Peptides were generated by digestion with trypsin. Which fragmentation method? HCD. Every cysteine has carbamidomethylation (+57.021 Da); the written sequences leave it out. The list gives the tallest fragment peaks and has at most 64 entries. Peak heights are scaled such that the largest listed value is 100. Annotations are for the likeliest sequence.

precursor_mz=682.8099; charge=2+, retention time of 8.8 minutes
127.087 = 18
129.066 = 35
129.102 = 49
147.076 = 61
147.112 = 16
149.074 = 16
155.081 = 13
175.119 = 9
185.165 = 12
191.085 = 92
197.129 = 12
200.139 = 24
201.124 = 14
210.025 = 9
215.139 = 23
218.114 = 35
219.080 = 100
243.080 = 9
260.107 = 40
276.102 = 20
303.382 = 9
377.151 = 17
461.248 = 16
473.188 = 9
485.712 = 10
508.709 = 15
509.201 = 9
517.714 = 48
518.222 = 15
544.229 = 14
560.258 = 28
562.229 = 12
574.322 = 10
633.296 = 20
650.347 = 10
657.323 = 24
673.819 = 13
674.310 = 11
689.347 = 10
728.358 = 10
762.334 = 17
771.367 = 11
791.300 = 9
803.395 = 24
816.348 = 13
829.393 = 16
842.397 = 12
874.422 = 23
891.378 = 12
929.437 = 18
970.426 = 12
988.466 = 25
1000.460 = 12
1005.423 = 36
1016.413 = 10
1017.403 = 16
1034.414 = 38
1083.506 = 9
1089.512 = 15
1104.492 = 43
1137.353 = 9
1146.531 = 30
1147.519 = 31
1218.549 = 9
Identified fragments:
- 147.076: y2 +GA
- 218.114: y3 +A
- 574.322: y6 +KDI
- 689.347: y7 +D
- 803.395: y8 +N
- 874.422: y9 +A
- 988.466: y10 +N
- 1089.512: y11 +T
- 1146.531: y12 +G
- 219.080: b2 +M[+15.9949]A
- 276.102: b3 +G
- 377.151: b4 +T
- 562.229: b6 +NA
- 791.300: b8 +ND
- 1034.414: b10 +KD
- 517.714: b10^2
- 1147.519: b11 +I
- 1218.549: b12 +A
- 129.066: y2-18
- 155.081: b2-64
- 473.188: b5-18
- 544.229: b6-18
- 970.426: b10-64
- 1016.413: b10-18
- 1017.403: b10-17
- 508.709: b10-18^2
- 509.201: b10-17^2
- 1083.506: b11-64
- 191.085: a2
Plausible peptides:
- M[+15.9949]AGTNANDKDIAGA	0.99
Formula: C53H89N17O23S; Calculated monoisotopic mass: 1363.6038 Da; Precursor mass error: +1.1 ppm; Cleavages seen: 10 of 13; Observed mass: 1363.605 Da; Cleavage: one end was not made by the enzyme